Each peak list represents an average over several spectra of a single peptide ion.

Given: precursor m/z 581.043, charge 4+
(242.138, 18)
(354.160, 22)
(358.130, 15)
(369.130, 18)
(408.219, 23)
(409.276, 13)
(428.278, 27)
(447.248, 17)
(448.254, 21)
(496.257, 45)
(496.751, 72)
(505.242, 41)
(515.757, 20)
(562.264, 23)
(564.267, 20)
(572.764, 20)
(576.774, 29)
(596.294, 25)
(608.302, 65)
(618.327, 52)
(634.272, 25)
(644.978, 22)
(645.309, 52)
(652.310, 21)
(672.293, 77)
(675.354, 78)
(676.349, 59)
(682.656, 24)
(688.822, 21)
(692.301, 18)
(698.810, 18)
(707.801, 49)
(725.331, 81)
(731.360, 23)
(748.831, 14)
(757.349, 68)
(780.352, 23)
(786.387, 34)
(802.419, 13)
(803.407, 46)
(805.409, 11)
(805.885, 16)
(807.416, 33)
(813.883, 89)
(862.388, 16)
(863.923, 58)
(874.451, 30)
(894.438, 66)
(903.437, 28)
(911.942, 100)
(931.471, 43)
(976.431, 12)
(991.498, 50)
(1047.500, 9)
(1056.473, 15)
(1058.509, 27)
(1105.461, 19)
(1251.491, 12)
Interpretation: LQEQPVIVAHTENHYDGSGVK (secure, 99%)
Chemical formula: C101H157N29O34; Intensity explained: 41%; Cleavages seen: 12 of 20; Residues whose order the peaks leave open: L1-Q4, H10-T11, G17-K21
Explained peaks: 447.248 (y5); 562.264 (y6); 725.331 (y7); 862.388 (y8); 976.431 (y9); 1105.461 (y10); 672.293 (y12 2+); 707.801 (y13 2+); 757.349 (y14 2+); 505.242 (y14 3+); 813.883 (y15 2+); 911.942 (y17 2+); 608.302 (y17 3+); 596.294 (b5); 698.810 (y13-H2O 2+); 748.831 (y14-NH3 2+); 903.437 (y17-NH3 2+); 354.160 (b3-NH3); 576.774 (precursor-NH3 4+); 409.276 (int(PVIV))

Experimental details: Sample organism: Zea mays. Ion dissociation was performed by CID.